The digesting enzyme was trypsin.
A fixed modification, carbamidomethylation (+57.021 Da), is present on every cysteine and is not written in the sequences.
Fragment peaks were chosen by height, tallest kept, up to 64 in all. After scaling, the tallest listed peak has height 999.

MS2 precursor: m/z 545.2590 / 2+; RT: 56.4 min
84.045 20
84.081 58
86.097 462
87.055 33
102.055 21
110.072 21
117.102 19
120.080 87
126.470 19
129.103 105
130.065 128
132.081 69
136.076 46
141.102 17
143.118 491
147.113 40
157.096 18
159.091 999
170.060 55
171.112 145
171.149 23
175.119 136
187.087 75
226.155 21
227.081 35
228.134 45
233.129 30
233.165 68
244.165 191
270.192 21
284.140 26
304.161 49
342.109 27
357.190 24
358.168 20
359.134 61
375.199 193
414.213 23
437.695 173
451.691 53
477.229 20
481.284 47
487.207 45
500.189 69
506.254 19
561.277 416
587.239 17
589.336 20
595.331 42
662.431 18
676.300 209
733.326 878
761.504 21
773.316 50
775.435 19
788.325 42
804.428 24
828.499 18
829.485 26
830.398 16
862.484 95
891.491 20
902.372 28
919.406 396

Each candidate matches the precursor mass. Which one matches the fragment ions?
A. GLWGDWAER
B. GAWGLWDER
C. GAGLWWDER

A; GLWGDWAER.

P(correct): 99%
Peaks accounted for:
mz,ion
84.045,Imm-E-H2O
86.097,Imm-L/I
102.055,Imm-E
143.118,a2
159.091,Imm-W
171.112,b2
175.119,y1
304.161,y2
357.190,b3
358.168,y3-NH3
359.134,int(WGD)
375.199,y3
414.213,b4
451.691,y7-NH3^2
561.277,y4
676.300,y5
733.326,y6
902.372,y7-NH3
919.406,y7